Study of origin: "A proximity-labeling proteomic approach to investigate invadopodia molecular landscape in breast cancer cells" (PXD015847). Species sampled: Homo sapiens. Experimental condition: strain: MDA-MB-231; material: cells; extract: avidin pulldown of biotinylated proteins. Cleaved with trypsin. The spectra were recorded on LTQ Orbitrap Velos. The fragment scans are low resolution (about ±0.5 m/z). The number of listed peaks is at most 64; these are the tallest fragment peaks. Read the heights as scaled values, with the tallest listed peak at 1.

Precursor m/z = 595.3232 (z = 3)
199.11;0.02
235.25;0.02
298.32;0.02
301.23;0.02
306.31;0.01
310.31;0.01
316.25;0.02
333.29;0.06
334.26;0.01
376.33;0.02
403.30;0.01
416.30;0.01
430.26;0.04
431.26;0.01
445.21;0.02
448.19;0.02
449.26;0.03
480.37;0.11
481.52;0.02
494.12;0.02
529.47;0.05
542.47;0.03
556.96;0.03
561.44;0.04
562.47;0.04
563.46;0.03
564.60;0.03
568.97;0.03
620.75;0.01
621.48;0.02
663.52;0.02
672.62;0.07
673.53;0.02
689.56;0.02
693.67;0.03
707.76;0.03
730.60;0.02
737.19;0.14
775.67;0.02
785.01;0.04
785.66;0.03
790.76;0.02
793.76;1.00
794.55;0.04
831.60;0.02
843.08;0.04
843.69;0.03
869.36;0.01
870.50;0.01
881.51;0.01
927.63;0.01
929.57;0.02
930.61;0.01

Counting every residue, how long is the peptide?
The peptide is 16 residues long.

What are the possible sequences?
#1 VVLEENGEKNQVQLGK: 99%

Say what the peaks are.
| m/z | ion |
|---|---|
| 737.19 | y13^2 |
| 793.76 | y14^2 +L |
| 529.47 | y14^3 |
| 843.08 | y15^2 +V |
| 562.47 | y15^3 |

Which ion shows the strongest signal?
m/z 793.76 = y14^2; the last 14 residues (LEENGEKNQVQLGK), charge 2+.

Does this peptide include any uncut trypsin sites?
1, namely after K9.

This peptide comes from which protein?
Spindle assembly abnormal protein 6 homolog (SASS6, Q6UVJ0), residues 353 to 368.